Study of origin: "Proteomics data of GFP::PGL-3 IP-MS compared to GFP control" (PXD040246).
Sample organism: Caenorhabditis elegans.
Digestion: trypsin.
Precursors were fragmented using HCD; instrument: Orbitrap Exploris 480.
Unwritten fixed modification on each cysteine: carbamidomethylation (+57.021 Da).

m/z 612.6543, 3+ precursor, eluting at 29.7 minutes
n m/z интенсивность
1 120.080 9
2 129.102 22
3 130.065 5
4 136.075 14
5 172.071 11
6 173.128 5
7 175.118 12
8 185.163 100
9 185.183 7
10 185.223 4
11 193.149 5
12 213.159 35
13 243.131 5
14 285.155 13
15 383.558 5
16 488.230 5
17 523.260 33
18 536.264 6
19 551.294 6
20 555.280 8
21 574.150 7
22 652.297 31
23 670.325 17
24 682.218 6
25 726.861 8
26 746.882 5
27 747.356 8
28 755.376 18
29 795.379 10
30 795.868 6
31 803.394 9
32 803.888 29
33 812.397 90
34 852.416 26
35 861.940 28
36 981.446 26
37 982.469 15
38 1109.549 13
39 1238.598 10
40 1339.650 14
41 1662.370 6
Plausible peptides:
1. LVNGLTEKESIEGYQR	99%
Modified residues: none; Molecular formula: C79H130N22O28; Precursor mass error: -0.8 ppm; Bonds covered: 12 of 15; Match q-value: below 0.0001; Source protein: RNA-directed RNA polymerase (rrf-1, G5ECM1); Location: 448-463; Measured neutral mass: 1834.941 Da; Order not fixed by the main ion series: S10-I11, G13-Q15
Annotated peaks: {"imm(Y)": 136.08, "int. NG": 172.07, "y1+": 175.12, "a2+": 185.16, "b2+": 213.16, "int. IE": 243.13, "int. NGL": 285.16, "int. TEKE": 488.23, "y4+": 523.26, "y9++": 555.28, "y5+": 652.30, "y11++": 670.33, "y12++": 726.86, "y13++": 755.38, "y14-H2O++": 803.39, "y14-NH3++": 803.89, "y14++": 812.40, "y7+": 852.42, "y15++": 861.94, "y8+": 981.45, "y9+": 1109.55, "y10+": 1238.60, "y11+": 1339.65}